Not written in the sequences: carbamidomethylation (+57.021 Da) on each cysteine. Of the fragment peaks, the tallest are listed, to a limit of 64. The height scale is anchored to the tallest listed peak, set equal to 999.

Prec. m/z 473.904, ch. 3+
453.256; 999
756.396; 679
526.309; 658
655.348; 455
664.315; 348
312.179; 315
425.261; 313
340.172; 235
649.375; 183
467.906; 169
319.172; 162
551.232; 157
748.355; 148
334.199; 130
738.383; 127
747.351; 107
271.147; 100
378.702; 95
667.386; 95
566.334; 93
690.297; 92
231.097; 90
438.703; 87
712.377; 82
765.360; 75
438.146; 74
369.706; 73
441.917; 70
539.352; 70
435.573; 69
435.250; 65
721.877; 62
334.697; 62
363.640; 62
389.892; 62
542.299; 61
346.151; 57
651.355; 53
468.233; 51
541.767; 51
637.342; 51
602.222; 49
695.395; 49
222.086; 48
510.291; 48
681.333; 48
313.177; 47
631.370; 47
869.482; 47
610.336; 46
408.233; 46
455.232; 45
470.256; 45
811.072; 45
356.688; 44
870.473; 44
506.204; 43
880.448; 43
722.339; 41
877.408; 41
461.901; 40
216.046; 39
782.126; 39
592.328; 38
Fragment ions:
* 453.256 = b4-H3PO4
* 756.396 = y6
* 526.309 = y4
* 655.348 = y5
* 664.315 = b5
* 312.179 = y2
* 425.261 = y3
* 340.172 = b3-H3PO4
* 467.906 = parent-H2O 3+
* 319.172 = y5-H2O 2+
* 551.232 = b4
* 334.199 = b6-H3PO4 2+
* 738.383 = y6-H2O
* 747.351 = b6-H2O
* 271.147 = b2
* 378.702 = y6 2+
* 667.386 = b6-H3PO4
* 566.334 = b5-H3PO4
* 231.097 = internal-TE
* 438.703 = b7-H2O 2+
* 765.360 = b6
* 438.146 = b3
* 435.250 = y7 2+
* 468.233 = parent-NH3 3+
* 637.342 = y5-H2O
* 869.482 = y7
* 408.233 = y3-NH3
Best hit: RNS[Phospho]ILTETLHR
How sure: very high
Not ruled out: none found
Calculated mass: 1418.7031 Da | Explained intensity: 73% | Bond coverage: 8 of 10 | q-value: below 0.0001 | Protein match: Cystic fibrosis transmembrane conductance regulator (CFTR, P13569) | Position in protein: 658-668 | Organism: Homo sapiens | Observed mass: 1418.690 Da | Residues whose order the peaks leave open: R1-N2, H10-R11

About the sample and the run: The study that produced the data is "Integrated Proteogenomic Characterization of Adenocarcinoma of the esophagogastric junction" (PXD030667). The sample originates from Homo sapiens. Proteogenomic study of adenocarcinoma of the esophagogastric junction (AEG), profiling the proteome and phosphoproteome of tumor tissues and paired normal adjacent tissues from 103 untreated patients. Tumor versus normal differences and proteomic subtypes of tumors were examined. Enzyme: trypsin. The mass spectrometer was autoflex.